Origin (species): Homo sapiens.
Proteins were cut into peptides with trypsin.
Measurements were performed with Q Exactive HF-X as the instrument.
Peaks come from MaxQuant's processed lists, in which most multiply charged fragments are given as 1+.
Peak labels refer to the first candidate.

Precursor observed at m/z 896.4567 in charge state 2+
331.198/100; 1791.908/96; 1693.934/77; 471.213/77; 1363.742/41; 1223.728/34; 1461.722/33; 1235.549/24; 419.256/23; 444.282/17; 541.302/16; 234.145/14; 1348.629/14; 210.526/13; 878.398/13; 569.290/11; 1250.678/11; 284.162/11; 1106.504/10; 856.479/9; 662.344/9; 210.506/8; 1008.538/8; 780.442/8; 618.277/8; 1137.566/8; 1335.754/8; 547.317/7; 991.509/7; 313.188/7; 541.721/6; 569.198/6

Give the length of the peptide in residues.
15 residues long.

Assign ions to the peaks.
234.145 y2, 331.198 y3, 444.282 y4, 1223.728 y11, 569.198 b4, 878.398 b7, 1106.504 b9, 1235.549 b10, 618.277 b10++, 1348.629 b11, 1461.722 b12, 313.188 y3-H2O, 471.213 b4-H3PO4, 1008.538 b9-H3PO4, 1137.566 b10-H3PO4, 569.290 b10-H3PO4++, 1363.742 b12-H3PO4, 1791.908 p

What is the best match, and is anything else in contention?
RC(+57.02)AT(+79.97)PVIIDEILPSK (secure, 99%)

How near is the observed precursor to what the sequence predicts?
Calc. m/z 896.4574, error -0.7 ppm.

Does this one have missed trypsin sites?
Yes; the enzyme missed 1, after R1.